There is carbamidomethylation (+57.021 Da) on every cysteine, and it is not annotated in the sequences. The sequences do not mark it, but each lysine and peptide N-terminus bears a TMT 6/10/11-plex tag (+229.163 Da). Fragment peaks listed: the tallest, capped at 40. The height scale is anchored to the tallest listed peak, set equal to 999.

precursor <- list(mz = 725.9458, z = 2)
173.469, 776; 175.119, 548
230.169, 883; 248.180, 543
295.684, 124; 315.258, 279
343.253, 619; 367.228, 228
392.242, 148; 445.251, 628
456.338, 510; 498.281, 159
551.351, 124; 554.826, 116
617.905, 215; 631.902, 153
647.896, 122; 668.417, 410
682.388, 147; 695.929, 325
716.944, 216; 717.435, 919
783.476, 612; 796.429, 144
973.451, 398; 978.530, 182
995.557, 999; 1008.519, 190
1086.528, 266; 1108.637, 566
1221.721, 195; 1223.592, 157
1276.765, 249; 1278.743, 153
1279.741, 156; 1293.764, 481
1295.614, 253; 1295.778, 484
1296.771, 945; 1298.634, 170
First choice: IIPDKNHR (prob. 0.85)
Mods: only the fixed ones
Theoretical neutral mass: 1449.8822 Da
Backbone bonds with an ion: 4 of 7
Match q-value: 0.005
From protein: Putative polyadenylated RNA protein (CTHT_0071140, G0SFK3)
Residues: 124-131
Protein's organism: Chaetomium thermophilum
Measured neutral mass: 1449.877 Da
Annotated peaks: 175.119: y(1), 230.169: whole tag, 315.258: a(1), 343.253: b(1), 392.242: y(4)^2, 456.338: b(2), 498.281: y(6)^2, 554.826: y(7)^2, 668.417: b(4), 716.944: prec-H2O^2, 717.435: prec-NH3^2, 783.476: y(4), 978.530: y(6)-NH3, 995.557: y(6), 1108.637: y(7), 1276.765: b(7)
Probably mixed in: HIAMNPDGVNR, charge 2, m/z 726.88; its peaks: 445.251: y(4), 551.351: b(3), 682.388: b(4), 796.429: b(5), 973.451: y(9), 1086.528: y(10)

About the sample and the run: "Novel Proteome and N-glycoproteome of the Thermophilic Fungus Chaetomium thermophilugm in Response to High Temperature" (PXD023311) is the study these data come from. The analysed material came from Thermochaetoides thermophila. Conditions of this sample: strain: CGMCC 3.17990; material: mycelium; medium: CCM medium; time: 3 days growth; temperature: 30, 50 and 55 °C mixed in one TMT set; fraction: 4. Protease used: trypsin. Recorded with HCD fragmentation (instrument: Q Exactive Plus).